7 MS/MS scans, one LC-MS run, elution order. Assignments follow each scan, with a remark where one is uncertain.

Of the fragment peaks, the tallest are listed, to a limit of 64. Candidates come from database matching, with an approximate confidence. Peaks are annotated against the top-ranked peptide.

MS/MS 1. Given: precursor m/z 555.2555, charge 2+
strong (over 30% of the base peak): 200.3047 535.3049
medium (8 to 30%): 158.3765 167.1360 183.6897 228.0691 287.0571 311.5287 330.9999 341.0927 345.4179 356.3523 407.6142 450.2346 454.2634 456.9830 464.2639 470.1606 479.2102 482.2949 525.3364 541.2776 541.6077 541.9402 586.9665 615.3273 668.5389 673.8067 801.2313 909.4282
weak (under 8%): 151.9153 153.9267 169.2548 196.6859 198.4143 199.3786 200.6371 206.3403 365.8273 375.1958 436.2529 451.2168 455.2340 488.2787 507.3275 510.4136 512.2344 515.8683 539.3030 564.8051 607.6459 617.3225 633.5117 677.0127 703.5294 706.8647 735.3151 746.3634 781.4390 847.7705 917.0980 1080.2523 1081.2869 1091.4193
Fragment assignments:
375.1958 → y3
488.2787 → y4
617.3225 → y5
735.3151 → b6
746.3634 → y6
909.4282 → y7
Candidate: AQ(deam)YEEIAQ(deam)R (confidence 75%)

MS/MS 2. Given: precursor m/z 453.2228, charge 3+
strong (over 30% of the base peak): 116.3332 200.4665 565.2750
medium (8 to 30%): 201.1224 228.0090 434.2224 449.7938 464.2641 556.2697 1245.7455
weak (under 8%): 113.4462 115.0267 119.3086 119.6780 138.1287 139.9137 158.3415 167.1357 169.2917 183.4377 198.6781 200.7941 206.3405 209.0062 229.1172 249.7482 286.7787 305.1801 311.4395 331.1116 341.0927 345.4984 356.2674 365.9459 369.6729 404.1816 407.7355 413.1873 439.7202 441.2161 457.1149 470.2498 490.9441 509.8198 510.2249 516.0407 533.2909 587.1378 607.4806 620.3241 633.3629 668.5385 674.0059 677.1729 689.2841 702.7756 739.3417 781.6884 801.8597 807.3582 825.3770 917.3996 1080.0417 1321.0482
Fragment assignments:
201.1224 → a2
229.1172 → b2
305.1801 → y3
369.6729 → b7++
404.1816 → b8-H2O++
413.1873 → b8++
434.2224 → y4
533.2909 → y5
556.2697 → y11-H2O++
565.2750 → y11++
620.3241 → y6
807.3582 → b8-H2O
825.3770 → b8
Candidate: N(deam)IIHGSDSVESAK (confidence 60%)

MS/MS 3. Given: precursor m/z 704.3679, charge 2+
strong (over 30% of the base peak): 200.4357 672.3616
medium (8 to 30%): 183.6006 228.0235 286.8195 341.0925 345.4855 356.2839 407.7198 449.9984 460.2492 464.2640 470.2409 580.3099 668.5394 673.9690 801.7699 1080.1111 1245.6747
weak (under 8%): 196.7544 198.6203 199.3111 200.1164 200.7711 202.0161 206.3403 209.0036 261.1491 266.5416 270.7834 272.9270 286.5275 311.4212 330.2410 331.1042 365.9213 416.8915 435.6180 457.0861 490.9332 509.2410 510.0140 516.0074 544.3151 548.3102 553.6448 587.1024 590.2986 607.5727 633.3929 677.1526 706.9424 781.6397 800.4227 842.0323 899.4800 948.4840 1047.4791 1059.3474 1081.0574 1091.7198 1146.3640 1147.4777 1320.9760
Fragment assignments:
460.2492 → y4
509.2410 → b4
548.3102 → y10-CH4SO++
580.3099 → y10++
590.2986 → b5-H2O
800.4227 → y7
948.4840 → b8
Candidate: TFIM(ox)VKPDGVQ(deam)R (confidence 40%)

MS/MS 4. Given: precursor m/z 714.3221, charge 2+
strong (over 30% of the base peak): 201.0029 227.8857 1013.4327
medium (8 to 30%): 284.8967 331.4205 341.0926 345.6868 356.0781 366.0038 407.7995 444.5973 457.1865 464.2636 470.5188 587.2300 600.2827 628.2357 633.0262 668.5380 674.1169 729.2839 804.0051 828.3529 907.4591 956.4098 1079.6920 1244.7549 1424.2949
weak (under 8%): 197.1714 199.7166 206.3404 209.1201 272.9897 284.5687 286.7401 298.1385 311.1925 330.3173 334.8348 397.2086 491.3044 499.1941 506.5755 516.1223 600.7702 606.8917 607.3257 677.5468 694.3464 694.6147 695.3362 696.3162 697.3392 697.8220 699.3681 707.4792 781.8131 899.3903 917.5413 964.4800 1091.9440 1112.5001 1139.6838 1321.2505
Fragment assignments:
298.1385 → b3-H2O
397.2086 → b4-H2O
499.1941 → y3
628.2357 → y4
699.3681 → b8
729.2839 → y5
828.3529 → y6
899.3903 → y7
956.4098 → y8
1013.4327 → y9
1112.5001 → y10
Candidate: DLSVGGAVTQ[+0.9840]C[+58.0055]YR (confidence 90%)

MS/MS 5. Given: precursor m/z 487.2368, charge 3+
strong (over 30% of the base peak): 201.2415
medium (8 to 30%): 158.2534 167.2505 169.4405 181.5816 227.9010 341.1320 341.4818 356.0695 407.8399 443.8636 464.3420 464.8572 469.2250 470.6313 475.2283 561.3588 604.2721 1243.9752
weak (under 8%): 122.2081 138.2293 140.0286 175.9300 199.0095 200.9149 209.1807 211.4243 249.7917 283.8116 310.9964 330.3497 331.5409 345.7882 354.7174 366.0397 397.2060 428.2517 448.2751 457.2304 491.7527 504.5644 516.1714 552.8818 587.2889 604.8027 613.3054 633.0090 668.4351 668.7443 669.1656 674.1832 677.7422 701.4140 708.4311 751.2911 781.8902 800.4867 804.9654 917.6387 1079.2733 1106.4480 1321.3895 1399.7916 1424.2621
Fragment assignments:
354.7174 → y6++
428.2517 → y7++
448.2751 → y4
561.3588 → y5
613.3054 → y11-NH3++
708.4311 → y6
751.2911 → b7
Candidate: DTN(deam)GSQFFITTVK via the M+1 peak (confidence 25%); DTN(deam)GSQ(deam)FFITTVK (confidence 20%)

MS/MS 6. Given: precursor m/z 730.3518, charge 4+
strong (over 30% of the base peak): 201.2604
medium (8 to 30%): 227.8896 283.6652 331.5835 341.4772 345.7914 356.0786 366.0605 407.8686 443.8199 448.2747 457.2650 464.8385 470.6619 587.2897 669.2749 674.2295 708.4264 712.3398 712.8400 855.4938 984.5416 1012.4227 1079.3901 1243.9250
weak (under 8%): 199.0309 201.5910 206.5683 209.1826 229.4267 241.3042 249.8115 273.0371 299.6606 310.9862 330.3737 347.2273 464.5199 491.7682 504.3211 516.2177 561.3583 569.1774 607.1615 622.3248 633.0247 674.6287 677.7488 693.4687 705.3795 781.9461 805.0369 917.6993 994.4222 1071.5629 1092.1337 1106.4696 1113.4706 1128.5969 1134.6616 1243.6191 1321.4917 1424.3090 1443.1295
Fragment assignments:
347.2273 → y3
448.2747 → y4
561.3583 → y5
708.4264 → y6
855.4938 → y7
984.5416 → y8
1071.5629 → y9
1128.5969 → y10
Candidate: HYGAGWLSM(ox)ANAGKDTNGSQ(deam)FFITTVK (confidence 80%)

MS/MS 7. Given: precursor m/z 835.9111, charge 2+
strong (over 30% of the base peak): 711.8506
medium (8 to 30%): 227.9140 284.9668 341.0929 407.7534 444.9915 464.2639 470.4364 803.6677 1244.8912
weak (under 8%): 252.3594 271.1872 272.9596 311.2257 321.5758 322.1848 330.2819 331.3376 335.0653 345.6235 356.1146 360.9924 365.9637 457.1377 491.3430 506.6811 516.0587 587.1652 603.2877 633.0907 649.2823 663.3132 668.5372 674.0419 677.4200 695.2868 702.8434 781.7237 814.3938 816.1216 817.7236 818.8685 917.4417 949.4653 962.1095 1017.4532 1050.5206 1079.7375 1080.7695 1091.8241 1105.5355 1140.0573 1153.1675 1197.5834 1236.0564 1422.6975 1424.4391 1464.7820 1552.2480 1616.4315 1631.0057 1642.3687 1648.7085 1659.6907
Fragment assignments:
322.1848 → y2
464.2639 → y4
603.2877 → b6-H2O
663.3132 → y12++
702.8434 → y13-H2O++
711.8506 → y13++
949.4653 → y8
1050.5206 → y9
1197.5834 → y10
1422.6975 → y13
Candidate: FTPGAFTNQ(deam)IQ(deam)AAFR (confidence 35%); FTPGAFTN(deam)QIQ(deam)AAFR (confidence 20%); FTPGAFTN(deam)Q(deam)IQAAFR (confidence 20%)

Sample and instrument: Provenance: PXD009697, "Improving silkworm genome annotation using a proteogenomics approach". The sample is from Bombyx mori. Cleavage enzyme: trypsin. Mass spectrometer: LTQ Orbitrap.